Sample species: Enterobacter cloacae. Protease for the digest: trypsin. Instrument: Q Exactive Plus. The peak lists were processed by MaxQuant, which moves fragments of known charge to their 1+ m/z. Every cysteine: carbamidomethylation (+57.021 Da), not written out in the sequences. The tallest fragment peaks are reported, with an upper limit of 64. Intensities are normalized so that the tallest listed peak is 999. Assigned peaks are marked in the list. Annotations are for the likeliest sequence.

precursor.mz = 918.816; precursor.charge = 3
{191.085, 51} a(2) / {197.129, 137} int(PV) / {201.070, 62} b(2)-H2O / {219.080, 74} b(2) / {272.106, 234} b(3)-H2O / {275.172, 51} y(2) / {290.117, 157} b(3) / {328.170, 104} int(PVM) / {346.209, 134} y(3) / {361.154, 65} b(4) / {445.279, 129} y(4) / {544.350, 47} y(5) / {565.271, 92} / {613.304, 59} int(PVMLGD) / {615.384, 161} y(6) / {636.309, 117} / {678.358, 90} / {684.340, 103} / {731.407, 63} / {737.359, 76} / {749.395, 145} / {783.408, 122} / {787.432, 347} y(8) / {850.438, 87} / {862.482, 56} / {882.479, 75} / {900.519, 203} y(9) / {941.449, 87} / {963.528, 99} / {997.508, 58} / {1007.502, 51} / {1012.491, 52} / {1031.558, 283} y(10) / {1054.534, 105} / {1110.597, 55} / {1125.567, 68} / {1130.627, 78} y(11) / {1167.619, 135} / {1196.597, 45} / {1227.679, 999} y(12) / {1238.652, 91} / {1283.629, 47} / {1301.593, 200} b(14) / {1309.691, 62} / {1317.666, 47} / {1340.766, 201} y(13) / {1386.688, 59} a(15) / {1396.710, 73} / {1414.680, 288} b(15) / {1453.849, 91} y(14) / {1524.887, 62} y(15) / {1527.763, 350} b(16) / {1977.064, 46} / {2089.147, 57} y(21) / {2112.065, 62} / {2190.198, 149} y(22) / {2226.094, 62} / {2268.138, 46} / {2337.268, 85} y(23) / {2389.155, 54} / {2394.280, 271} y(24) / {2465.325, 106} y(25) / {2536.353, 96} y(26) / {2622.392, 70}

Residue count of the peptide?
Residues: 28.

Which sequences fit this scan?
MSAAGFTLAGADHAIIPVMLGDAVVAQK (confidence 99%)

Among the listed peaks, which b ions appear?
b2, b3, b4, b14, b15 and b16.

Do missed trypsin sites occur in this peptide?
None were missed.

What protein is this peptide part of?
2-amino-3-ketobutyrate coenzyme A ligase (kbl, A0ABD0BMR6), residues 313 to 340.

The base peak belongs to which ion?
Ion: y(12). m/z: 1227.679. Corresponds to the last 12 residues (PVMLGDAVVAQK), charge 1+.